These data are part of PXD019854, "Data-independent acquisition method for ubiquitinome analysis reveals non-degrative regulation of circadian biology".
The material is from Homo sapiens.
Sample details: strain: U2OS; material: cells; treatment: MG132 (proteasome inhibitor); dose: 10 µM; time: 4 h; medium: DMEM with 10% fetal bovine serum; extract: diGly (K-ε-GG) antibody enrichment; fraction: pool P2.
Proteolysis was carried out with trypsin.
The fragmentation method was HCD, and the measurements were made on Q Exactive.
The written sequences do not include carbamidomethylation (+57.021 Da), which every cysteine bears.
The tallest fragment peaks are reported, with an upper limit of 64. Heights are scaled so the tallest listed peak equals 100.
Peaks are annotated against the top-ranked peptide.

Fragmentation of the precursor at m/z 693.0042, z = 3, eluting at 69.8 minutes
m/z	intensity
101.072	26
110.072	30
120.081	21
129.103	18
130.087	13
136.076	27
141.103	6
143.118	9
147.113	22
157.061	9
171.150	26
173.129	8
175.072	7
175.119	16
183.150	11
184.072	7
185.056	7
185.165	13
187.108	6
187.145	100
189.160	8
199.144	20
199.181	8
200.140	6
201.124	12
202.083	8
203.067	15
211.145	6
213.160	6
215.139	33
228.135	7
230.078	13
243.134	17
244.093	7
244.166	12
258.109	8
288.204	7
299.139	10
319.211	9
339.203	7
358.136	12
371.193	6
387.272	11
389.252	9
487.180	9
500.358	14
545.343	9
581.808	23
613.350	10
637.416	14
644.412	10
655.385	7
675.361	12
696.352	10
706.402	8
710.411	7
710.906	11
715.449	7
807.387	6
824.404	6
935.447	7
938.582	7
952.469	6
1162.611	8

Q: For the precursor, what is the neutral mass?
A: The neutral mass is 2075.991 Da, from (m/z − 1.00728) × 3.

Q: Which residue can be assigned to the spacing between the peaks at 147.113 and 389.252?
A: Between the peaks lies a gap of 242.139, matching lysine (K) with a diglycine remnant of ubiquitin, for which the residue mass is 242.138.

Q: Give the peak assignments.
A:
| m/z | ion |
|---|---|
| 101.072 | immonium Q |
| 120.081 | immonium F |
| 129.103 | y1-H2O |
| 130.087 | y1-NH3 |
| 147.113 | y1 |
| 202.083 | a2 |
| 230.078 | b2 |
| 339.203 | PLQ internal |
| 358.136 | b3 |
| 371.193 | QEL internal |
| 389.252 | y2 |
| 487.180 | b4 |
| 581.808 | y8(2+) |
| 696.352 | y4 |
| 807.387 | y5-NH3 |
| 824.404 | y5 |
| 935.447 | y6-NH3 |
| 952.469 | y6 |
| 1162.611 | y8 |

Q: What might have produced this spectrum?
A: NDQELISDPLQQCFK[GG]K
Estimated confidence: firm